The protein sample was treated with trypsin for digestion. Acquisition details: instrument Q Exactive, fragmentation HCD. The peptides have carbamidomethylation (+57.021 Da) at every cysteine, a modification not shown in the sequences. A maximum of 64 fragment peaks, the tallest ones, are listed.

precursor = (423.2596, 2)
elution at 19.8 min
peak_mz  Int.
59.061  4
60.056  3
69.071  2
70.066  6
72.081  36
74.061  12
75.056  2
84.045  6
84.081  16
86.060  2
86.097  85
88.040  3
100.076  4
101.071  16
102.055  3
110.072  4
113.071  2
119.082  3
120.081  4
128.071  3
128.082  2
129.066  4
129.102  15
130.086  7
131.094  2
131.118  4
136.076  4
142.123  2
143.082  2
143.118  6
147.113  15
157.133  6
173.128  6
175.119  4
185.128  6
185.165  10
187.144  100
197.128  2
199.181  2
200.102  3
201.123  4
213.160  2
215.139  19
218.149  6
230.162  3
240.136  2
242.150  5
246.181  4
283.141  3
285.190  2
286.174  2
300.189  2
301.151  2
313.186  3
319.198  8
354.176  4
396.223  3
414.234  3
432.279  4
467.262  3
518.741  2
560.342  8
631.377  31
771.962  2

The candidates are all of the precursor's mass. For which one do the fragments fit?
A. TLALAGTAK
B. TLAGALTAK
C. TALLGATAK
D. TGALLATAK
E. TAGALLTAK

Candidate B, TLAGALTAK. Matched b and y ions stand at 7 for A, 9 for B, 5 for C, 3 for D and 6 for E.

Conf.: 99%
Marked peaks: a1 (74.06) | K-NH3 immonium (84.08) | L/I immonium (86.10) | int AG-CO (101.07) | int AG (129.07) | y1-H2O (129.10) | y1-NH3 (130.09) | y1 (147.11) | int LA-CO (157.13) | int LA (185.13) | a2 (187.14) | b2-H2O (197.13) | int AGA (200.10) | y2-NH3 (201.12) | b2 (215.14) | y2 (218.15) | int LAG (242.15) | b3 (286.17) | int LAGA (313.19) | y3 (319.20) | b5-H2O (396.22) | b5 (414.23) | y4 (432.28) | y6 (560.34) | y7 (631.38)